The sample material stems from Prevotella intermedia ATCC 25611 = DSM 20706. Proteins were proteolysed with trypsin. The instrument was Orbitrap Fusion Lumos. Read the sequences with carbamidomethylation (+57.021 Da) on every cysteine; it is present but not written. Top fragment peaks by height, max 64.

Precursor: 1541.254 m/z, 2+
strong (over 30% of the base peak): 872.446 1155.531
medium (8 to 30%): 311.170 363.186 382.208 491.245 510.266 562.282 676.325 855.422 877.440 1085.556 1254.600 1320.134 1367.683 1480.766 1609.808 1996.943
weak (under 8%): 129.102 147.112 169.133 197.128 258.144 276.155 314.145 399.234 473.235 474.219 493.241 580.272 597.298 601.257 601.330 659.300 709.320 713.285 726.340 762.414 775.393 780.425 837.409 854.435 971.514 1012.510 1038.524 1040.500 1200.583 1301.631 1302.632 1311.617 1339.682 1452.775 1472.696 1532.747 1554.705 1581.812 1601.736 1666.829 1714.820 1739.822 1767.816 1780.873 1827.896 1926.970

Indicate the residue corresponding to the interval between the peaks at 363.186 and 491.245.
The residue matching the gap of 128.059 is glutamine (Q), residue mass 128.059.

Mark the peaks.
129.102 -> y1-H2O, 147.112 -> y1, 169.133 -> internal VP-CO, 197.128 -> internal VP, 258.144 -> y2-H2O, 276.155 -> y2, 311.170 -> internal NVP, 314.145 -> internal NAQ, 363.186 -> y3, 382.208 -> internal PVNA, 473.235 -> y4-H2O, 474.219 -> y4-NH3, 491.245 -> y4, 510.266 -> internal PVNAQ, 562.282 -> y5, 597.298 -> internal PVNAQS, 659.300 -> y6-NH3, 676.325 -> y6, 762.414 -> b6, 775.393 -> y7, 854.435 -> y8-H2O, 855.422 -> y8-NH3, 872.446 -> y8, 877.440 -> b7, 971.514 -> y9, 1012.510 -> a8, 1040.500 -> b8, 1085.556 -> y10, 1155.531 -> b9, 1200.583 -> y11, 1254.600 -> b10, 1301.631 -> y12, 1302.632 -> y12 13C, 1311.617 -> y23-NH3(2+), 1320.134 -> y23(2+), 1339.682 -> a11, 1367.683 -> b11, 1452.775 -> a12, 1472.696 -> y14, 1480.766 -> b12, 1532.747 -> p-NH3(2+), 1581.812 -> a13, 1601.736 -> y15, 1609.808 -> b13, 1666.829 -> b14, 1714.820 -> y16, 1780.873 -> b15, 1827.896 -> y17, 1926.970 -> y18, 1996.943 -> b17

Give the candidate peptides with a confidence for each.
IITDYRDYDVLIEGNTDNVPVNAQSEK 99%

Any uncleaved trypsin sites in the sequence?
1; cleavage was missed after R6.